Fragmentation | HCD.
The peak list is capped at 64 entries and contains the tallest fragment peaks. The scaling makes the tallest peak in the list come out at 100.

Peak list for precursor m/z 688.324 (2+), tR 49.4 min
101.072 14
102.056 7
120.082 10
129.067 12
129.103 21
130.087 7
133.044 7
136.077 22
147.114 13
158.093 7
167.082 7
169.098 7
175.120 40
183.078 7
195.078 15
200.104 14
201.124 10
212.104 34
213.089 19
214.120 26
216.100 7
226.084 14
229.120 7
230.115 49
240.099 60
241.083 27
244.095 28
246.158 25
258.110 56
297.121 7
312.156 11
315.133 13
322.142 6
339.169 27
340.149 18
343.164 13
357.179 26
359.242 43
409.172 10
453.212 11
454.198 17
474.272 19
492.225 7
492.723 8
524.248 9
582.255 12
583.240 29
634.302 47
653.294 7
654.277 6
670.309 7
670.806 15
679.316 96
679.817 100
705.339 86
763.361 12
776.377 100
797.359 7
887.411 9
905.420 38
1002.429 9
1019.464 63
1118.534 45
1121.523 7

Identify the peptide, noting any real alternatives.
QEVNEAAC(+57.02)DIAR 0.99

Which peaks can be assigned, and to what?
776.38 y7, 679.82 precursor-H2O++ isotope, 679.32 precursor-H2O++, 705.34 y6, 1019.46 y9, 240.10 b2-H2O, 258.11 b2, 230.12 a2, 634.30 y5, 1118.53 y10, 359.24 y3, 175.12 y1, 905.42 y8, 583.24 b5-NH3, 244.10 int NE, 241.08 b2-NH3, 339.17 b3-H2O, 214.12 int VN, 357.18 b3, 246.16 y2, 474.27 y4, 340.15 b3-NH3, 454.20 b4-NH3, 226.08 int NE-H2O, 101.07 a1, 315.13 int NEA, 343.16 int EVN, 582.26 b5-H2O, 453.21 y8++, 201.12 int EV-CO, 887.41 y8-H2O, 1002.43 y9-NH3, 216.10 int NE-CO, 653.29 b6-H2O, 229.12 int EV, 297.12 int NEA-H2O, 102.06 imm. E, 133.04 imm. C(cam), 158.09 y1-NH3, 654.28 b6-NH3

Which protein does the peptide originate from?
Betaine--homocysteine S-methyltransferase 1 (BHMT, Q93088), residues 97 to 108.

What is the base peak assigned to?
The ion at m/z 776.377 is y7, corresponding to the last 7 residues (AACDIAR), charge 1+.

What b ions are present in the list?
b2 and b3.